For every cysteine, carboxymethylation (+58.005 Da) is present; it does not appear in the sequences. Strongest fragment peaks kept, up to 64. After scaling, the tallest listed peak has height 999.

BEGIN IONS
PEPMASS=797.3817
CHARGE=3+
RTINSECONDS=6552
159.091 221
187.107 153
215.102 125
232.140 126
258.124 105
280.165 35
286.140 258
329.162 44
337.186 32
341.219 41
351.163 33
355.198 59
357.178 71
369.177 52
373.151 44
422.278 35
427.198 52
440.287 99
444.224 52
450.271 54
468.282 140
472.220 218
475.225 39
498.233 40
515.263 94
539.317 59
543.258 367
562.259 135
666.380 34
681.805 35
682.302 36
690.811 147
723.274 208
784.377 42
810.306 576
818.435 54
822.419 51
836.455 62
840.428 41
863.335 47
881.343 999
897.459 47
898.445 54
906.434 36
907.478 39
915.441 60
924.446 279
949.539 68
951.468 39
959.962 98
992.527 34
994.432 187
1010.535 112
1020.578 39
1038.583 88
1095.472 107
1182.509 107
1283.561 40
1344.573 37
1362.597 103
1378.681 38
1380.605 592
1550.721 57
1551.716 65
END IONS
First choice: DVAWAPSIGLPTSTIASCSQDGR, 0.99
PTMs: only the fixed ones
Theoretical neutral mass: 2389.1220 Da
Error: +0.5 ppm
Matched intensity: 83%
Backbone bonds with an ion: 17 of 22
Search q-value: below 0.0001
Stretches of unproven order: D1-V2, P6-I8, Q20-D21, G22-R23
Fragment ions:
  159.091 imm W
  187.107 a2
  215.102 b2
  232.140 y2
  258.124 internal AW
  286.140 b3
  329.162 y3-H2O
  355.198 internal PSIG
  444.224 a4
  468.282 internal PSIGL
  472.220 b4
  475.225 y4
  515.263 a5
  543.258 b5
  562.259 y5
  681.805 y13-H2O^2
  682.302 y13-NH3^2
  690.811 y13^2
  723.274 y6
  810.306 y7
  822.419 b8-H2O
  840.428 b8
  863.335 y8-H2O
  881.343 y8
  897.459 b9
  915.441 y18-H2O^2
  924.446 y18^2
  959.962 y19^2
  992.527 b10-H2O
  994.432 y9
  1010.535 b10
  1095.472 y10
  1182.509 y11
  1283.561 y12
  1362.597 y13-H2O
  1380.605 y13
  1550.721 y15
  1551.716 y15 M+1

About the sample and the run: Taxonomy: Sus scrofa. Proteins were cut into peptides with trypsin. Spectrometer: Orbitrap Fusion.